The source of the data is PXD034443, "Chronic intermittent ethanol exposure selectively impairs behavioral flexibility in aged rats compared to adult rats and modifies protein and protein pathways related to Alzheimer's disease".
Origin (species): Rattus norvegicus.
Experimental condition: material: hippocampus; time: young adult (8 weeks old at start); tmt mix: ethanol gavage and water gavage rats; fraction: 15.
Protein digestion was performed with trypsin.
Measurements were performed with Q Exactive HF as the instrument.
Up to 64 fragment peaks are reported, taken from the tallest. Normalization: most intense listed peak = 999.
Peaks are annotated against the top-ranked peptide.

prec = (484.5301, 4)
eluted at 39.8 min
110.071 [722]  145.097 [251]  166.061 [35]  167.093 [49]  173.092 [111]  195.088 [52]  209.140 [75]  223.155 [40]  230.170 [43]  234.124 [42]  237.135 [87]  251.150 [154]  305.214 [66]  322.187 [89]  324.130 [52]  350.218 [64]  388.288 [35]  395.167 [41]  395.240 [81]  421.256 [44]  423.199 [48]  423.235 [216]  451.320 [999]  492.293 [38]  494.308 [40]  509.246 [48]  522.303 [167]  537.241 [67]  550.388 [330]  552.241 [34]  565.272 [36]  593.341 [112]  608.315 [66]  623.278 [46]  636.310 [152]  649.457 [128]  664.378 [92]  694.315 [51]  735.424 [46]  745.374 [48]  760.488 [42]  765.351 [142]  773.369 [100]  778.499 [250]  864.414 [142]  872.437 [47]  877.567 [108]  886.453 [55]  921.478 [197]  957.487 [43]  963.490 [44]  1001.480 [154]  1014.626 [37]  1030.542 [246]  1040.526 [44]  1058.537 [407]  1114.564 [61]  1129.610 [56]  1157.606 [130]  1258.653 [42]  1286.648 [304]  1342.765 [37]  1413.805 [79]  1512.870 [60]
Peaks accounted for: 451.320 -> y1; 550.388 -> y2; 649.457 -> y3; 778.499 -> y4; 877.567 -> y5; 1014.626 -> y6; 1342.765 -> y10; 1413.805 -> y11; 1512.870 -> y12; 173.092 -> b2; 423.235 -> b4; 522.303 -> b5; 593.341 -> b6; 664.378 -> b7; 921.478 -> b10; 1058.537 -> b11; 1157.606 -> b12; 1286.648 -> b13; 760.488 -> y4-H2O; 1040.526 -> b11-H2O; 145.097 -> a2; 395.240 -> a4; 494.308 -> a5; 1030.542 -> a11; 1129.610 -> a12; 1258.653 -> a13; 167.093 -> int GH-CO; 195.088 -> int GH; 209.140 -> int HV-CO; 223.155 -> int LH-CO; 237.135 -> int HV; 251.150 -> int LH; 322.187 -> int ALH; 324.130 -> int EGH; 350.218 -> int LHV; 395.167 -> int AEGH; 421.256 -> int ALHV; 423.199 -> int EGHV; 110.071 -> immonium H; 305.214 -> intact tag
Ranking:
1. TALHVAAAEGHVEVVK[+304.2071] 99%
PTMs: a TMTpro tag on K16
Monoisotopic mass: 1934.0910 Da
Mass error: +0.2 ppm
Intensity explained: 80%
Bonds covered: 11 of 15
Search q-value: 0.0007
Protein: Glutaminase kidney isoform, mitochondrial (Gls, P13264)
Precursor neutral mass: 1934.091 Da
Order taken from the database: T1-A2, L3-H4, A8-G10